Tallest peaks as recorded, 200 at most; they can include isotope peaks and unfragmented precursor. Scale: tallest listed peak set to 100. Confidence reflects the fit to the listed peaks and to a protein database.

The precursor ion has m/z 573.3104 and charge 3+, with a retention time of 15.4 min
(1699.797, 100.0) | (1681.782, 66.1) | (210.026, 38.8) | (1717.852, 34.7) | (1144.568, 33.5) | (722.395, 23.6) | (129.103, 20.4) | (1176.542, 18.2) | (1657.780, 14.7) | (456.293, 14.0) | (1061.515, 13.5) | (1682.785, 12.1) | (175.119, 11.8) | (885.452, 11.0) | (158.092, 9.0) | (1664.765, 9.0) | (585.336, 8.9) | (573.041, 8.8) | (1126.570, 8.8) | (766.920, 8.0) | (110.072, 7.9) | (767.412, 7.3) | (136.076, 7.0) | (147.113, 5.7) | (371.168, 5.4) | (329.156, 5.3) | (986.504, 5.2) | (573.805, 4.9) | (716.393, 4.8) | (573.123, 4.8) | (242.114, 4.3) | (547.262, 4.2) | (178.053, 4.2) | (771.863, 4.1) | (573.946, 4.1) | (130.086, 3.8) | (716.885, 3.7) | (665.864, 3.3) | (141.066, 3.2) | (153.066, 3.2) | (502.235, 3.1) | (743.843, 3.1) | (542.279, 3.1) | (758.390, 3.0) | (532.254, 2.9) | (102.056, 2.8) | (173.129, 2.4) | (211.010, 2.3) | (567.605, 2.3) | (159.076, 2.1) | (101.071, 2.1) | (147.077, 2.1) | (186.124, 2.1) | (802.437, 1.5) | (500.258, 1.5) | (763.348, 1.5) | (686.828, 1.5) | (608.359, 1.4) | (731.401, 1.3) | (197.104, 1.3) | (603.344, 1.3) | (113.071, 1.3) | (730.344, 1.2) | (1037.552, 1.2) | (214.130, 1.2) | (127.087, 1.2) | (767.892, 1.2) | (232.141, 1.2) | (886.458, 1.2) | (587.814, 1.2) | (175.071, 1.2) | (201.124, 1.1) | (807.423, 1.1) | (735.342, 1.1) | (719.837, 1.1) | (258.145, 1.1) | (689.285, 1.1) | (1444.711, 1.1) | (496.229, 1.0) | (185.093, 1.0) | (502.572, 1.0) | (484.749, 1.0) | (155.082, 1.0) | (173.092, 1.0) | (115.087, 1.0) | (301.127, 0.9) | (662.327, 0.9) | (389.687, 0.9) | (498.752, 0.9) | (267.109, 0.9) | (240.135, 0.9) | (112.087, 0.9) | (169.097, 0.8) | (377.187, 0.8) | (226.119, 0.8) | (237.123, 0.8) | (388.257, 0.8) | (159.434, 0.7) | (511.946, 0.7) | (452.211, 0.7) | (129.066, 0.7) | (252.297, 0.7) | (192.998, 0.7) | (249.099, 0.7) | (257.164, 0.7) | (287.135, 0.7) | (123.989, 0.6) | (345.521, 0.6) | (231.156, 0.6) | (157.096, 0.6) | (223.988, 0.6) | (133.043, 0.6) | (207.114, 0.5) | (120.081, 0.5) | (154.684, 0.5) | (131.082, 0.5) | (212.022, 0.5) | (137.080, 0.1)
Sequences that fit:
  NATTDDKKLQSQLQK - 90%
Chemical formula: C71H124N22O27; Calculated monoisotopic mass: 1716.9006 Da; Mass error: +5.1 ppm; Matched intensity: 12%; Organism: Acanthamoeba castellanii; Measured neutral mass: 1716.909 Da; Order not fixed by the main ion series: D6-L9, S11-Q12, L13-Q14
Ion assignments: 147.113 -> y1, 388.257 -> y3, 603.344 -> y5, 731.401 -> y6, 608.359 -> y10^2, 665.864 -> y11^2, 716.393 -> y12^2, 766.920 -> y13^2, 802.437 -> y14^2, 287.135 -> b3, 129.103 -> y1-H2O, 130.086 -> y1-NH3, 258.145 -> y2-NH3, 585.336 -> y5-H2O, 758.390 -> y13-NH3^2, 158.092 -> a2, 101.071 -> imm Q

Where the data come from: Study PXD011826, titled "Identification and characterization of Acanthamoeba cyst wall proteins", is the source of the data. The sample was prepared from Acanthamoeba castellanii str. Neff. Cysts bead-beaten, cyst walls purified on Percoll gradient and membrane filtration, reduced, alkylated, trypsin or chymotrypsin digestion; C18 nanoUPLC, 2-40% ACN gradient 40 or 90 min, Q Exactive or Q Exactive HF, data-dependent. Recorded for this sample: strain: Neff; material: purified mature cyst walls. Digestion was done with trypsin.